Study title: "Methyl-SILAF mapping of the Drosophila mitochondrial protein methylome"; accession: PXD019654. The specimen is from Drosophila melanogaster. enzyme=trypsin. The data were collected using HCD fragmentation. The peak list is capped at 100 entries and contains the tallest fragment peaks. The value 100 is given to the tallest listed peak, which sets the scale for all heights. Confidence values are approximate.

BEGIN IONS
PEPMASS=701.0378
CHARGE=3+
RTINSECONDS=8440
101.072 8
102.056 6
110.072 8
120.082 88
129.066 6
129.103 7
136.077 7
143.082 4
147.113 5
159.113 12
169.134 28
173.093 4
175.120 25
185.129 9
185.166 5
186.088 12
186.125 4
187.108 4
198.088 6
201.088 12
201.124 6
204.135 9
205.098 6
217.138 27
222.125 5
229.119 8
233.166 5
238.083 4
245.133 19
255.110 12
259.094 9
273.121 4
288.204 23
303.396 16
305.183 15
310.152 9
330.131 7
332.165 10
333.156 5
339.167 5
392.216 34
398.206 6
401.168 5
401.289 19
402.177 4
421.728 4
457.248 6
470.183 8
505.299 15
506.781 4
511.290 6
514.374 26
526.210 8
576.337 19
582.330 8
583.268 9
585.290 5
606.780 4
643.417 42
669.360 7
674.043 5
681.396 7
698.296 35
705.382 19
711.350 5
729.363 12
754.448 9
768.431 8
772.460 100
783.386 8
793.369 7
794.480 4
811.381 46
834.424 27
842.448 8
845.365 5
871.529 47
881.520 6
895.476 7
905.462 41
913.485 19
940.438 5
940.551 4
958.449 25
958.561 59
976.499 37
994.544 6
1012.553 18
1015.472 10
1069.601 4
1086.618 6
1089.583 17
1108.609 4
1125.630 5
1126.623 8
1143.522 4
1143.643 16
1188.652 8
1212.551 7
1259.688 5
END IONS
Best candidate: TAHC[+57.0215]IDLFGQSVEELLLR
Estimated confidence: very likely
Chemical formula: C92H149N25O29S | Theoretical neutral mass: 2100.0674 Da | Precursor mass error: +11.5 ppm | Intensity explained: 56% | Precursor neutral mass: 2100.092 Da | Residues whose order the peaks leave open: T1-A2
Peak identities: 175.12 = y1, 288.20 = y2, 401.29 = y3, 514.37 = y4, 643.42 = y5, 772.46 = y6, 871.53 = y7, 958.56 = y8, 1086.62 = y9, 1143.64 = y10, 173.09 = b2, 310.15 = b3, 470.18 = b4, 583.27 = b5, 698.30 = b6, 811.38 = b7, 958.45 = b8, 1015.47 = b9, 1143.52 = b10, 754.45 = y6-18, 940.55 = y8-18, 1069.60 = y9-17, 1125.63 = y10-18, 1126.62 = y10-17, 793.37 = b7-18, 940.44 = b8-18, 1212.55 = b11-18, 606.78 = b11-18^2, 783.39 = a7, 159.11 = int(SV-28), 186.09 = int(GQ), 187.11 = int(SV), 201.12 = int(ID-28), 205.10 = int(FG), 229.12 = int(ID), 255.11 = int(GQS-18), 259.09 = int(EE), 273.12 = int(GQS), 333.16 = int(FGQ), 526.21 = int(HC[+57.0215]ID), 101.07 = imm. Q, 102.06 = imm. E, 110.07 = imm. H, 120.08 = imm. F